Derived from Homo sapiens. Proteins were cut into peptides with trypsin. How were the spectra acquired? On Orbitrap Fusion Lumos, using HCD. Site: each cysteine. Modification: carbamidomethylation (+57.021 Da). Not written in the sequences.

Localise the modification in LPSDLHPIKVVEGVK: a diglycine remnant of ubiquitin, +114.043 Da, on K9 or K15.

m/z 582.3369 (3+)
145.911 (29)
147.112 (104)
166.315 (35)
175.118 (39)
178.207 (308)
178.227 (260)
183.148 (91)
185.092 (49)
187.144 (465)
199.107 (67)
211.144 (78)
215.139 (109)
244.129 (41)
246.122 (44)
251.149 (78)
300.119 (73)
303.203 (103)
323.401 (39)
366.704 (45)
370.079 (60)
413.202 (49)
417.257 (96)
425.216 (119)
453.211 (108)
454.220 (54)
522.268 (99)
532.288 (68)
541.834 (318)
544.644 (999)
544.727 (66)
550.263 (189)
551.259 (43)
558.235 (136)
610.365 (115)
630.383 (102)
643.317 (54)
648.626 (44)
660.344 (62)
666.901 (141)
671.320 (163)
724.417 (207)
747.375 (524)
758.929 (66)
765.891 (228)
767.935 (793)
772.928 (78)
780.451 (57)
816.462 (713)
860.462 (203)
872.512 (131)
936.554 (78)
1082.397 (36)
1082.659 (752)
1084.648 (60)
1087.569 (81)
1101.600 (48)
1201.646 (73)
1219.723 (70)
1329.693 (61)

Site: K9. Peptide: LPSDLHPIK[+114.0429]VVEGVK. Fits K9, not K15: y1 at 147.112, y3 at 303.203 and y6 at 630.383.

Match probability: 95%
Peak assignments: y1 (147.112), y3 (303.203), y6 (630.383), y7 (872.512), y9 (1082.659), y9^2 (541.834), y10 (1219.723), y10^2 (610.365), y11^2 (666.901), y12^2 (724.417), y13^2 (767.935), y14^2 (816.462), y14^3 (544.644), b2 (211.144), b4 (413.202), y13-18^2 (758.929), a2 (183.148), internal-PS (185.092), internal-LH (251.149), internal-PSD (300.119), internal-SDLH (453.211), internal-PSDLH (550.263)